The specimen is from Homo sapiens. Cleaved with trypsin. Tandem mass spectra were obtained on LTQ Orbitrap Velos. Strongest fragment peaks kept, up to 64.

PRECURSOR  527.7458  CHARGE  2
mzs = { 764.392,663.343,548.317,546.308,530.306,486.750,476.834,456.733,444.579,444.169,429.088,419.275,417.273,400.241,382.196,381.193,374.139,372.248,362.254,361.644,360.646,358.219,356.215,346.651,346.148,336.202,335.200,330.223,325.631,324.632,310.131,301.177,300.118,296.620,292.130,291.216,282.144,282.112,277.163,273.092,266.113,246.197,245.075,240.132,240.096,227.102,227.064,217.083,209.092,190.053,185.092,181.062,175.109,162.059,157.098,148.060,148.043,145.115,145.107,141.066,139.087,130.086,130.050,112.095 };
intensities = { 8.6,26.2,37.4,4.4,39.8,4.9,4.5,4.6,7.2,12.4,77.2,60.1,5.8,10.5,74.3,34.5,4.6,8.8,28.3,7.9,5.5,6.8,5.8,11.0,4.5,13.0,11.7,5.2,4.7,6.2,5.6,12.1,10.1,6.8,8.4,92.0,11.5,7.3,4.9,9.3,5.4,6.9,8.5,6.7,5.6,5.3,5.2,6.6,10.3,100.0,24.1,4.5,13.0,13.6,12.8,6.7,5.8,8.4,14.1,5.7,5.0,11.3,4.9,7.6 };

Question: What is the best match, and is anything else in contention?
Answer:
* (ac)-M(ox)TTDEGAK(itraq4) (near certain)

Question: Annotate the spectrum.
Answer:
- 162.059: a1+
- 190.053: b1+
- 217.083: internal-TD
- 227.102: b2-CH4SO+
- 273.092: b2-H2O+
- 291.216: y1+
- 362.254: y2+
- 374.139: b3-H2O+
- 419.275: y3+
- 530.306: y4-H2O+
- 548.317: y4+
- 663.343: y5+
- 764.392: y6+

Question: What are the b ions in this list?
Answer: b1.

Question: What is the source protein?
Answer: Peptidyl-prolyl cis-trans isomerase FKBP5 (FKBP5, Q13451), residues 1 to 8.

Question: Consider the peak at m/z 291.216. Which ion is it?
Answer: Ion y1+ is the peak at m/z 291.216: the last residue (K), charge 1+.

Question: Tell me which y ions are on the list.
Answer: y1, y2, y3, y4, y5 and y6.